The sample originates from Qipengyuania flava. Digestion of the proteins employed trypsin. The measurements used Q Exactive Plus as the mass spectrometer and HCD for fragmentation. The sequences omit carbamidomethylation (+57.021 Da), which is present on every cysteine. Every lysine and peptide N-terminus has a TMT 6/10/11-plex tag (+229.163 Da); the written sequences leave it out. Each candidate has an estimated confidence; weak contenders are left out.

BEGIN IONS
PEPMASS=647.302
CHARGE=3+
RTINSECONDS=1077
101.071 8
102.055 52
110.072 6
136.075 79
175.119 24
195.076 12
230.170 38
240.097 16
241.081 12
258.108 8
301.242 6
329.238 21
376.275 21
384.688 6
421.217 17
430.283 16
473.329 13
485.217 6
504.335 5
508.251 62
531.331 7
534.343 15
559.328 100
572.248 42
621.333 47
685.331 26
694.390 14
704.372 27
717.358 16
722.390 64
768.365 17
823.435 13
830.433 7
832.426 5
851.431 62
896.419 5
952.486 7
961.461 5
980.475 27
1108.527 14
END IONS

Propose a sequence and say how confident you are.
VTEYEEQM[+15.9949]LSYM[+15.9949]R 99%

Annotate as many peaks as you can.
101.07 → imm(Q)
102.06 → imm(E)
136.08 → imm(Y)
175.12 → y1+
230.17 → intact tag
240.10 → int EQ-H2O
258.11 → int EQ
301.24 → a1+
329.24 → b1+
421.22 → y3-CH4SO+
430.28 → b2+
485.22 → y3+
508.25 → y4-CH4SO+
531.33 → a3+
559.33 → b3+
572.25 → y4+
621.33 → y5-CH4SO+
685.33 → y5+
694.39 → a4+
704.37 → b4-H2O+
722.39 → b4+
768.37 → y6-CH4SO+
823.44 → a5+
851.43 → b5+
952.49 → a6+
980.48 → b6+
1108.53 → b7+

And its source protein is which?
ATP synthase subunit alpha (atpA, A0A222ESU1), residues 461 to 473.

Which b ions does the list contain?
b1, b2, b3, b4, b5, b6 and b7.